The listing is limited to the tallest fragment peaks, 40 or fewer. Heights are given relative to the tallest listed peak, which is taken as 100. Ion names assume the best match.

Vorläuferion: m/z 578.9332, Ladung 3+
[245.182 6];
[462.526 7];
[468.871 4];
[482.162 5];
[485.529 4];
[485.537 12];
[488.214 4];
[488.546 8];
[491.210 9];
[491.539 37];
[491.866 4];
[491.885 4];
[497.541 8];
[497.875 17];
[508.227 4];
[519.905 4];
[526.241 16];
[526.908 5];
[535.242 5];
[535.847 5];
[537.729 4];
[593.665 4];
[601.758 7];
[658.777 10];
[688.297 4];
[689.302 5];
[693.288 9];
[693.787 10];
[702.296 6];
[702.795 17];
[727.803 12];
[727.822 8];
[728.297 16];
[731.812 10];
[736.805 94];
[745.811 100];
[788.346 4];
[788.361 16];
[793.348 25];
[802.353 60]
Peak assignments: 245.182 [y2 +IL]; 482.162 [b4]; 537.729 [b9^2]; 601.758 [b11^2 +GA]; 658.777 [b13^2 +GG]; 702.296 [b14^2 +S]; 745.811 [b15^2 +S]; 802.353 [b16^2 +I]; 693.288 [b14-H2O^2]; 693.787 [b14-NH3^2]; 736.805 [b15-H2O^2]; 793.348 [b16-H2O^2]
Top hit: DNHDNQRGHGAGGSSIL 90%
Chemical formula: C68H107N27O27; Calculated mass: 1733.7830 Da; Matched intensity: 57%; Backbone bonds with an ion: 7 of 16; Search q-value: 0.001; Residues the ladder does not order: D1-D4, N5-H9, G10-A11

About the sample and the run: Organism(s): Mus musculus. Sample conditions: material: pancreas; extract: endogenous peptide extract. No enzymatic digestion preceded the measurement of these peptides. Spectrometer: timsTOF HT.